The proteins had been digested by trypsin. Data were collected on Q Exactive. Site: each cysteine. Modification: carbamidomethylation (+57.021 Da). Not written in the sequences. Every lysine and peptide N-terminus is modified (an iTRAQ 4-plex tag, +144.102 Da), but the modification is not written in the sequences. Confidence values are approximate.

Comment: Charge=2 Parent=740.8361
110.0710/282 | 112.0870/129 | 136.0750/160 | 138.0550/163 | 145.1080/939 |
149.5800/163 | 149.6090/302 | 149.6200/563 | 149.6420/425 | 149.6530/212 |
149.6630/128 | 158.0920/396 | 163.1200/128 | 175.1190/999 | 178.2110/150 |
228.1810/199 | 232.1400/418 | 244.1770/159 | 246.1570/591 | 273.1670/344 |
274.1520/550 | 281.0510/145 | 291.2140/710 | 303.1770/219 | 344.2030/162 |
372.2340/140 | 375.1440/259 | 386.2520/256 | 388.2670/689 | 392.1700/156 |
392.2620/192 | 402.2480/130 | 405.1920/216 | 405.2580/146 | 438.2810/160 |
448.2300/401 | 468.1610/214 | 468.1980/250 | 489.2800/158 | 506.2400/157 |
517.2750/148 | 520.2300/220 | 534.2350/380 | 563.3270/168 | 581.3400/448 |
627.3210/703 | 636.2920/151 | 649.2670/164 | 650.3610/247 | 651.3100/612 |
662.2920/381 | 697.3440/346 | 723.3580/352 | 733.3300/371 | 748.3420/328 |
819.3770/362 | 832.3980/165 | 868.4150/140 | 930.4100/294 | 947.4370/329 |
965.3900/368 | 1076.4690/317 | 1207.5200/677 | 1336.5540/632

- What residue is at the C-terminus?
  R, arginine.

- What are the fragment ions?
  175.1190,y1 +R
232.1400,y2 +G
392.1700,y3 +C
520.2300,y4 +Q
649.2670,y5 +E
748.3420,y6 +V
819.3770,y7 +A
947.4370,y8 +Q
1076.4690,y9 +E
1207.5200,y10 +M
274.1520,b1 +E
405.1920,b2 +M
534.2350,b3 +E
662.2920,b4 +Q
733.3300,b5 +A
832.3980,b6 +V
158.0920,y1-NH3
375.1440,y3-NH3
930.4100,y8-NH3
246.1570,a1
506.2400,a3
112.0870,imm(R-NH3)
145.1080,tag ion

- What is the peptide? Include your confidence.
  EMEQAVEQCGR
Est. probability: 99%
Next best: none found

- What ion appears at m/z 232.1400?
  At m/z 232.1400 the ion is y2, which denotes the last 2 residues (GR), charge 1+.

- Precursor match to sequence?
  Theoretical m/z 740.8357; mass error +0.6 ppm.